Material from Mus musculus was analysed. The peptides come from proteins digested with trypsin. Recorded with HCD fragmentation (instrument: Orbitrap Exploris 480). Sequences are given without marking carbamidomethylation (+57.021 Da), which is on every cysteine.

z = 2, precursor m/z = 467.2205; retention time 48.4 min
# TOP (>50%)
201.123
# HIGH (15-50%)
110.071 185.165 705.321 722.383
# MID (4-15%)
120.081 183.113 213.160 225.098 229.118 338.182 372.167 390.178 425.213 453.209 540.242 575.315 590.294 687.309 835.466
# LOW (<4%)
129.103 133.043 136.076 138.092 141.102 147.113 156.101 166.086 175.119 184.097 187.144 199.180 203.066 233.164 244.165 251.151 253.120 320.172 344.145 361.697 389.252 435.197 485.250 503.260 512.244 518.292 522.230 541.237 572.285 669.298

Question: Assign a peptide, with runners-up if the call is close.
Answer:
* DLDSLHSF 99%

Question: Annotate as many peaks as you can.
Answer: 201.123 [a2], 705.321 [y6], 110.071 [immonium H], 390.178 [y3], 453.209 [DSLH internal], 229.118 [b2], 120.081 [immonium F], 687.309 [y6-H2O], 425.213 [SLHS internal], 590.294 [y5], 372.167 [y3-H2O], 225.098 [HS internal], 338.182 [SLH internal], 251.151 [LH internal], 572.285 [y5-H2O], 503.260 [y4], 166.086 [y1], 344.145 [b3], 253.120 [y2], 320.172 [SLH-H2O internal], 203.066 [DS internal], 485.250 [y4-H2O]

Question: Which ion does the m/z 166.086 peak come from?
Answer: The ion at m/z 166.086 is y1, corresponding to the last residue (F), charge 1+.

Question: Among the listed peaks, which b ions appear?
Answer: b2 and b3.

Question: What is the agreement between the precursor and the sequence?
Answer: Theory gives m/z 467.2193; the error is then +2.7 ppm.